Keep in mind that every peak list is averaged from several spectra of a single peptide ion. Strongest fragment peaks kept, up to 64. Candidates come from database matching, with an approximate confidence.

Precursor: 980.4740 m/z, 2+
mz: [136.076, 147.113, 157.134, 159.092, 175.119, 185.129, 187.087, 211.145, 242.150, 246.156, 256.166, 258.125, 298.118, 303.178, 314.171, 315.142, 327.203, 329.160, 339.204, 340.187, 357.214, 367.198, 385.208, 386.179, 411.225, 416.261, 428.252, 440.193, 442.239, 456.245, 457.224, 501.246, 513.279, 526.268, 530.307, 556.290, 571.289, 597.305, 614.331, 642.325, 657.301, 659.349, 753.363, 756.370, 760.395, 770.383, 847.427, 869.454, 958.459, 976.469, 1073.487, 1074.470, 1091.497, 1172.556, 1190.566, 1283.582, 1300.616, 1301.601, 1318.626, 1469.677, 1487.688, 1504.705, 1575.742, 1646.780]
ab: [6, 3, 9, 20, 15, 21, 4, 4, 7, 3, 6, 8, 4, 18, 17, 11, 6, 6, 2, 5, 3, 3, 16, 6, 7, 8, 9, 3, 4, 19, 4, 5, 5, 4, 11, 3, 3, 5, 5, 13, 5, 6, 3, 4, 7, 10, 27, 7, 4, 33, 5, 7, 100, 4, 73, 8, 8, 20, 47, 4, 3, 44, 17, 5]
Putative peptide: IAEAAWQVN[Deamidated]ESTENIGAR
How sure: 99%
Alternatives: nothing close
PTMs: deamidation on N9; Calculated monoisotopic mass: 1958.9334 Da; Intensity explained: 88%; Backbone bonds with an ion: 16 of 17; Taxon: Escherichia coli; Order not fixed by the main ion series: I1-A2
What each peak is:
ion	m/z
y1	175.119
y2	246.156
y3	303.178
y4	416.261
y5	530.307
y6	659.349
y7	760.395
y8	847.427
y9	976.469
y10	1091.497
y11	1190.566
y12	1318.626
y13	1504.705
y14	1575.742
y15	1646.780
b2	185.129
b3	314.171
b4	385.208
b5	456.245
b6	642.325
b7	770.383
b8	869.454
b12	1301.601
y5-NH3	513.279
y9-H2O	958.459
y10-H2O	1073.487
y10-NH3	1074.470
y11-H2O	1172.556
y12-H2O	1300.616
y13-NH3	1487.688
b4-H2O	367.198
b7-NH3	753.363
b12-H2O	1283.582
a2	157.134
a4	357.214
a5	428.252
a6	614.331
internal-IGA	242.150
internal-AW	258.125
internal-WQ	315.142
internal-AAW	329.160
internal-AWQ	386.179
internal-AAWQ	457.224
imm. W	159.092

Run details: Species: Escherichia coli. Spectra were acquired by HCD fragmentation.